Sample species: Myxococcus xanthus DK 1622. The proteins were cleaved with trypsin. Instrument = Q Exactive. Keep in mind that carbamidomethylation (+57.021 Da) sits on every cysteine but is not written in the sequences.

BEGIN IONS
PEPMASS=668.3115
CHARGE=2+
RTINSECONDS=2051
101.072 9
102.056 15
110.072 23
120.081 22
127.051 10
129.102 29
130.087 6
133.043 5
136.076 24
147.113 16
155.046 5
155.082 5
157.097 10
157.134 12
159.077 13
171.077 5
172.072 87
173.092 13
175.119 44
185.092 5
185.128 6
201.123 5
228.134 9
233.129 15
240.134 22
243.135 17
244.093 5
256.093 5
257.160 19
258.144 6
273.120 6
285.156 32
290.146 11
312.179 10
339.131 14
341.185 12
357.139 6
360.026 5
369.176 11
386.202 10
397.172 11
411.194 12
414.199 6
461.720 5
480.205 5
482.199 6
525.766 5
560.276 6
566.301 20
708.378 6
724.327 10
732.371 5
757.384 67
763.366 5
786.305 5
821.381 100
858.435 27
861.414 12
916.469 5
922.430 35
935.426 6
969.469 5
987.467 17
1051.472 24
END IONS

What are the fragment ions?
175.12 [y1+]; 290.15 [y2+]; 724.33 [y6+]; 821.38 [y7+]; 411.19 [y7++]; 922.43 [y8+]; 461.72 [y8++]; 1051.47 [y9+]; 172.07 [b2+]; 285.16 [b3+]; 414.20 [b4+]; 273.12 [y2-NH3+]; 757.38 [y7-CH4SO+]; 858.44 [y8-CH4SO+]; 155.05 [b2-NH3+]; 397.17 [b4-NH3+]; 257.16 [a3+]; 386.20 [a4+]; 157.10 [int(PS-CO)]; 185.09 [int(PS)]; 201.12 [int(SL)]; 228.13 [int(NL)]; 243.14 [int(LE)]; 102.06 [imm. E]

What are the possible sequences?
GNLETPSLSM(+15.99)DR, 0.99

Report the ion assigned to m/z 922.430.
The ion y8+ gives the peak at m/z 922.430; it corresponds to the last 8 residues (TPSLSMDR), charge 1+.

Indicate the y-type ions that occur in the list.
y1, y2, y6, y7, y8 and y9.